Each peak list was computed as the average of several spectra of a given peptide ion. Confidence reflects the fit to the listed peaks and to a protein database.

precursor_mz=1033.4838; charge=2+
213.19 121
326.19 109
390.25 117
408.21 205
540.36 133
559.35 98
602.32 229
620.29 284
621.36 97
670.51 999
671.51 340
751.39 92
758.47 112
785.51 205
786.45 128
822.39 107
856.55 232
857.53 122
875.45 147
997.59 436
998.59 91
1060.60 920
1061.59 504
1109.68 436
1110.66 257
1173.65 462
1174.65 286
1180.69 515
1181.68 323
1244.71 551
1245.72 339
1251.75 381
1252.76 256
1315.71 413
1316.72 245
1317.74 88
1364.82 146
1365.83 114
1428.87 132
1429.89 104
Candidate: ETMEM[Oxidation]LAALGM[Oxidation]ADLPGVER - favoured / ETM[Oxidation]EMLAALGM[Oxidation]ADLPGVER - outside chance
These differ only in where the modification sits.
Fragment ions (first sequence):
213.19 121 b2-H2O
326.19 109 ?
390.25 117 ?
408.21 205 ?
540.36 133 y5-NH3
559.35 98 ?
602.32 229 ?
620.29 284 b5-H2O
621.36 97 b5-H2O 13C
670.51 999 y6
671.51 340 y6 13C
751.39 92 b6
758.47 112 ?
785.51 205 y7
786.45 128 y7 13C
822.39 107 b7
856.55 232 y8
857.53 122 y8 13C
875.45 147 b8-H2O
997.59 436 ?
998.59 91 ?
1060.60 920 y10
1061.59 504 y10 13C
1109.68 436 ?
1110.66 257 ?
1173.65 462 y11
1174.65 286 y11 13C
1180.69 515 ?
1181.68 323 ?
1244.71 551 y12
1245.72 339 y12 13C
1251.75 381 ?
1252.76 256 ?
1315.71 413 y13
1316.72 245 y13 13C
1317.74 88 ?
1364.82 146 ?
1365.83 114 ?
1428.87 132 y14
1429.89 104 y14 13C

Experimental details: Derived from Zea mays. Spectra were acquired by HCD fragmentation. Fragment tolerance: 0.5 m/z.